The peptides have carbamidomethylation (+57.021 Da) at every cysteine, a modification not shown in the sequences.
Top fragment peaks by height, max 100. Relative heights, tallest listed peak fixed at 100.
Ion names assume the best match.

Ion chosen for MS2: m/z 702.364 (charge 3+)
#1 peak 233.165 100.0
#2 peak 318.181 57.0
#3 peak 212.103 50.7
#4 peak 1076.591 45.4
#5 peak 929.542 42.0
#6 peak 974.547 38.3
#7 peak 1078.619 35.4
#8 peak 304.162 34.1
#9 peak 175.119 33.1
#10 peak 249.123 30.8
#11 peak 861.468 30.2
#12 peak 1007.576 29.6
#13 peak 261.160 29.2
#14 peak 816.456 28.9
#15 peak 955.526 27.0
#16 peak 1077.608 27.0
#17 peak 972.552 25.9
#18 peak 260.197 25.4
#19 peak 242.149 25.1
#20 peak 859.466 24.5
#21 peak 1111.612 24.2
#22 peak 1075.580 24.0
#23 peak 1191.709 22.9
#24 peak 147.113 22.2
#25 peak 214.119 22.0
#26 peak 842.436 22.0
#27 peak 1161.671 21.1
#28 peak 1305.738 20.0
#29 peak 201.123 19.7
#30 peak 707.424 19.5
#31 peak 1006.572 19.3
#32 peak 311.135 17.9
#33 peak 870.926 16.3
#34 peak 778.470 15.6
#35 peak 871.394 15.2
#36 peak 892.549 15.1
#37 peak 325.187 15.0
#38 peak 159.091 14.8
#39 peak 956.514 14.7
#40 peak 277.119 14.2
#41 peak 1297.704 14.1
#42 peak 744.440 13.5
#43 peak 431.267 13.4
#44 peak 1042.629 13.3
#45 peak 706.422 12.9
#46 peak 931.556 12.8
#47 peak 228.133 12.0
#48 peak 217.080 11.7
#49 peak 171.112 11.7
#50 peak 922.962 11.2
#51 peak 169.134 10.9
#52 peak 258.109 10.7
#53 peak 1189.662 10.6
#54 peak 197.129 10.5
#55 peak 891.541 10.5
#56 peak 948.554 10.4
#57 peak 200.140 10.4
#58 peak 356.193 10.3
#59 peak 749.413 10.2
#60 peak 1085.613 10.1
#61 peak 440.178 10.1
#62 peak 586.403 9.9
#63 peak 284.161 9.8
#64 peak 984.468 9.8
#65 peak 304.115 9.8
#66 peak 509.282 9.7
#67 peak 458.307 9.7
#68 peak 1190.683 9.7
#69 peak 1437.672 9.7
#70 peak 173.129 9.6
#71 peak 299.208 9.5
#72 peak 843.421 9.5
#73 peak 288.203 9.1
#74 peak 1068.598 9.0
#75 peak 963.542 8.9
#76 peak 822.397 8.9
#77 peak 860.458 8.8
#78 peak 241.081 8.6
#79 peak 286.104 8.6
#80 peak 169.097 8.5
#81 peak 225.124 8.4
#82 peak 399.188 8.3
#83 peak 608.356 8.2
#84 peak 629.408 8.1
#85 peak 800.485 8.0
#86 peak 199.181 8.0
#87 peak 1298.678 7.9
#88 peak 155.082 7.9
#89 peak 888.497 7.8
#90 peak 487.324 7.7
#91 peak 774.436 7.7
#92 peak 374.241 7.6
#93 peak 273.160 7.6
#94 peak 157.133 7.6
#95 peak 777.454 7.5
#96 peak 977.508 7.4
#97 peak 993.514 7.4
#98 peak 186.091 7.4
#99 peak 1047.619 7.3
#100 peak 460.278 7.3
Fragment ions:
147.113,y1 +K
260.197,y2 +L
460.278,y4 +AE
774.436,y7 +SQV
861.468,y8 +S
974.547,y9 +I
1111.612,y10 +H
922.962,y16++
261.160,b2 +FL
233.165,a2
286.104,int(SES-H2O)
304.115,int(SES)
159.091,imm. W
Peptide matches:
* FLSESLMWHISSQVAELK | 0.99
Molecular formula: C96H149N23O28S
Theoretical neutral mass: 2104.0663 Da
Matched intensity: 19%
From protein: Nck-associated protein 1 (NCKAP1, Q9Y2A7)
Protein's organism: Homo sapiens
Observed mass: 2104.070 Da
Order not shown by the fragments: F1-L2, S3-W8, S12-V14, A15-E16

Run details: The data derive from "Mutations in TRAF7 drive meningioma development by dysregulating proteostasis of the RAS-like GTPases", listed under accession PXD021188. The biological source of the sample is Homo sapiens. Recorded for this sample: material: primary meningeal cells; extract: tryptic digest, total proteome. Digested with trypsin. The peptides were measured on Q Exactive HF.